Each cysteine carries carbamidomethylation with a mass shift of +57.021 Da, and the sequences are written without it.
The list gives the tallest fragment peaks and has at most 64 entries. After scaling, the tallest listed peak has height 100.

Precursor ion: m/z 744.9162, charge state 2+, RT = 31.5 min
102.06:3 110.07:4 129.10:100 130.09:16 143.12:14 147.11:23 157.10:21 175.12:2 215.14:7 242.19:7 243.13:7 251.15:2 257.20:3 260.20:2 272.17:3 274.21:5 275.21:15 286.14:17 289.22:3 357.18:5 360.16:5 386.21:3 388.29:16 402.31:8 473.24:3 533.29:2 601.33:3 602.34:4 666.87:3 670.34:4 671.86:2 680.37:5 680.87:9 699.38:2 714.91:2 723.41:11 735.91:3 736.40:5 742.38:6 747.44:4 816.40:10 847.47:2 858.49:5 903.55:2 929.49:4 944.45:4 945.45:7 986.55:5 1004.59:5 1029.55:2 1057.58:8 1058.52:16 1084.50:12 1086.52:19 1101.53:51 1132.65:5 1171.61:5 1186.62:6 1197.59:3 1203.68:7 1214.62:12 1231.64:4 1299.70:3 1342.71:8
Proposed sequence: [+43.0058]-LEAQTRPFDLKK, 99%
Theoretical neutral mass: 1487.8096 Da | Intensity explained: 67% | Source protein: Myosin-7 (MYH7, P12883) | Residues: 24-35 | Species: Homo sapiens | Precursor neutral mass: 1487.818 Da | Residues the ladder does not order: P7-D9
Peaks accounted for: E immonium (102.06) | a1 (129.10) | y1-17 (130.09) | y1 (147.11) | b1 (157.10) | int(LK) (242.19) | y2-18 (257.20) | y2 (275.21) | b2 (286.14) | b3 (357.18) | int(PFD) (360.16) | int(QTR) (386.21) | y3 (388.29) | int(PFDL) (473.24) | int(PFDLK) (601.33) | y10^2+ (602.34) | y11^2+ (666.87) | b11^2+ (671.86) | parent-18^2+ (735.91) | parent-17^2+ (736.40) | b6 (742.38) | y6 (747.44) | y7 (903.55) | y8 (1004.59) | b9-17 (1084.50) | b9 (1101.53) | y9 (1132.65) | a10 (1186.62) | b10-17 (1197.59) | y10 (1203.68) | b10 (1214.62) | b11 (1342.71)

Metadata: Sample: Homo sapiens. Experimental condition: clinical group: histologically normal; time: adult; material: heart; extract: basic reversed-phase peptide fractionation; method: basic reversed-phase fractionation, LTQ Orbitrap Velos; fraction: 08. The digest was prepared with trypsin. Fragmented by HCD.